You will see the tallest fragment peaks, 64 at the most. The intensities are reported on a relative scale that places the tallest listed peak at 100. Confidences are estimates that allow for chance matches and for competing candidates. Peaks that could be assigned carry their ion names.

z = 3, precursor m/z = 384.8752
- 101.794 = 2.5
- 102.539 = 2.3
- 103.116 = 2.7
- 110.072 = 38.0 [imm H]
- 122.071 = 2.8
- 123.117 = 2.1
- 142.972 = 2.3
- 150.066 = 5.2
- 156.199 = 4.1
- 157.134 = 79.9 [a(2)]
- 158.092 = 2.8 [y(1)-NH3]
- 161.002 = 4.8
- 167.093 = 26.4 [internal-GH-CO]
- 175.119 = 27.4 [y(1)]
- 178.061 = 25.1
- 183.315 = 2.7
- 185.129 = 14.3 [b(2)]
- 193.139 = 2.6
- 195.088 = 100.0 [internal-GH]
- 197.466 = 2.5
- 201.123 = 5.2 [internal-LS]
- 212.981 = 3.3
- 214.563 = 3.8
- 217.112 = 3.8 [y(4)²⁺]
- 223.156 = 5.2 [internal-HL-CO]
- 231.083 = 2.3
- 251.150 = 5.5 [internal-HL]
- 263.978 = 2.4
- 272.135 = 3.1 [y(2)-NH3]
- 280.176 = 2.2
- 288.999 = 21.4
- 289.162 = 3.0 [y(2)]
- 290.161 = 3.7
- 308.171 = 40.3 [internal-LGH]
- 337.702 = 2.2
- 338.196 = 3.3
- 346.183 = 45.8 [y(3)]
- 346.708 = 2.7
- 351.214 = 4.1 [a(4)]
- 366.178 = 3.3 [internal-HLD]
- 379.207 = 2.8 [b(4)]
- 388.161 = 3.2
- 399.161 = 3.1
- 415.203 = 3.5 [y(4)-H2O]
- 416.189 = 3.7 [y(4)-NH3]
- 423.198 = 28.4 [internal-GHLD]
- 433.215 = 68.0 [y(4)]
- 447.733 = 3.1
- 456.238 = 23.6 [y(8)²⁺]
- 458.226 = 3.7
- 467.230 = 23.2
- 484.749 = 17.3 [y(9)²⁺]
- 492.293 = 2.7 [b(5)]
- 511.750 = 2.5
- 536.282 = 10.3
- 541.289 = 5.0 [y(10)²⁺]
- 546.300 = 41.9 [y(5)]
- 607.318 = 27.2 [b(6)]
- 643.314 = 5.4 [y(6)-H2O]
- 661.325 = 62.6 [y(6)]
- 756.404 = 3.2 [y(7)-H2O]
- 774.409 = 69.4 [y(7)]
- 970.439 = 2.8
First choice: ALGHLDLSGNR (0.99)
Elemental formula: C48H81N17O16; Calculated monoisotopic mass: 1151.6047 Da; Error: -0.8 ppm; Intensity explained: 83%; Bond coverage: 10 of 10; Protein's organism: Homo sapiens; Precursor neutral mass: 1151.604 Da

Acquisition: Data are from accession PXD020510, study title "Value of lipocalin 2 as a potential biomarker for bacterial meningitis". Organism of origin: Homo sapiens. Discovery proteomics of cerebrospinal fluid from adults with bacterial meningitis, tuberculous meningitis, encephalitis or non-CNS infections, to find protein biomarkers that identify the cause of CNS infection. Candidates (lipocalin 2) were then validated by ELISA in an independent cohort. Recorded for this sample: material: cerebrospinal fluid. Protease used: trypsin. Spectrometer: Q Exactive HF.